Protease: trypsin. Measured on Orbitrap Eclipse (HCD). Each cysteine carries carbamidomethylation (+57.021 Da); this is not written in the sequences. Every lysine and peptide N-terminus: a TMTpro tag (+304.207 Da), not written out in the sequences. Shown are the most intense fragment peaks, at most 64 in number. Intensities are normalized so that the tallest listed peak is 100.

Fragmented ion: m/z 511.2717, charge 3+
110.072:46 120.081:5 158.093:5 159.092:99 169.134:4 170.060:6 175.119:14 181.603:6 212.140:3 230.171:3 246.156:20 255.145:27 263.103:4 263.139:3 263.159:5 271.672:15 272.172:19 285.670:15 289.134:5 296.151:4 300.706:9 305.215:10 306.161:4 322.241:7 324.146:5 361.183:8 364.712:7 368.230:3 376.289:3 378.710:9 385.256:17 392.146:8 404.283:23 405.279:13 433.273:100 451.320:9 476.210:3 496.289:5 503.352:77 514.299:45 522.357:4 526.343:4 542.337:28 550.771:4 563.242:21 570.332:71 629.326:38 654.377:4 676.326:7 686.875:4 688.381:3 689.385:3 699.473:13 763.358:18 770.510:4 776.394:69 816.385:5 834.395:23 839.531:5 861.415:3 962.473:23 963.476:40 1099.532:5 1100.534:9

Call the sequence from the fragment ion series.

Precursor m/z 511.2717 at 3+ works out to 1530.793 Da neutral mass.

The y-ion series, read from the C-terminus, with a start of 19.018 (water plus a proton):
y1 175.119: +156.101 = R
y2 272.172: +97.053 = P
y3 385.256: +113.084 = L/I
y4 514.299: +129.043 = E
y5 629.326: +115.027 = D
y6 776.394: +147.068 = F
y7 962.473: +186.079 = W
y8 1099.532: +137.059 = H
From the final y ion to the full peptide (MH+): 432.27 = Q with the terminal +304.21

Reading the b ions from the N-terminus, with a proton (1.007) as the start:
b1 433.273: +432.266 = Q with the terminal +304.21
b2 570.332: +137.059 = H

So the match is QHWFDELPR, and its mass works out to 1530.790 Da. The mass differences alone cannot distinguish L from I.

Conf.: 99%
Assignments: y1 175.119; y2 272.172; y3 385.256; y4 514.299; y5 629.326; y6 776.394; y7 962.473; y8 1099.532; b1 433.273; b2 570.332; b2^2 285.670; b3^2 378.710; y1-NH3 158.093; y2-NH3 255.145; y3-NH3 368.230; y4-H2O 496.289; y5-H2O^2 306.161; a1 405.279; a2 542.337; int FD 263.103; int HW-CO 296.151; int HW 324.146; int FDE 392.146; imm. H 110.072; imm. F 120.081; imm. W 159.092; tag ion 305.215